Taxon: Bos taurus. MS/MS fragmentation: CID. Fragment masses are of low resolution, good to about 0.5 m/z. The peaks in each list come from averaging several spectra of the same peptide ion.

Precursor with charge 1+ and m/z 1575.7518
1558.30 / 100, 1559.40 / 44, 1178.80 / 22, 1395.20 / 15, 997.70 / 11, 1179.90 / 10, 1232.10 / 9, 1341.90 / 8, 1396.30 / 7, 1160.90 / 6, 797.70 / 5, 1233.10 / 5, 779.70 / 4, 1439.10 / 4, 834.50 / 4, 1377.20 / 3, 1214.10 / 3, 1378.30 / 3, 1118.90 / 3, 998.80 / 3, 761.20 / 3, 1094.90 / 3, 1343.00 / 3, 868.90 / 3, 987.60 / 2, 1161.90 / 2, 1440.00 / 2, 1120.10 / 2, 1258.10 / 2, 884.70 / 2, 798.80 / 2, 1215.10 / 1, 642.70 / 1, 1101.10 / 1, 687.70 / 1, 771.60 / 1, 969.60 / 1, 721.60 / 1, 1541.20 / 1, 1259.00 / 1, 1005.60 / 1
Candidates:
1. HPYFYAPELLYY [0.99]
Mods: none; Molecular formula: C81H102N14O19; Calculated mass: 1574.7446 Da; Intensity explained: 20%; Residues whose order the peaks leave open: P2-Y3, F4-A6, P7-L10
Fragment annotation: [(797.70, "y6"), (1178.80, "y9"), (1439.10, "y11"), (1232.10, "b10"), (798.80, "y6+i"), (1179.90, "y9+i"), (1233.10, "b10+i"), (1440.00, "y11+i")]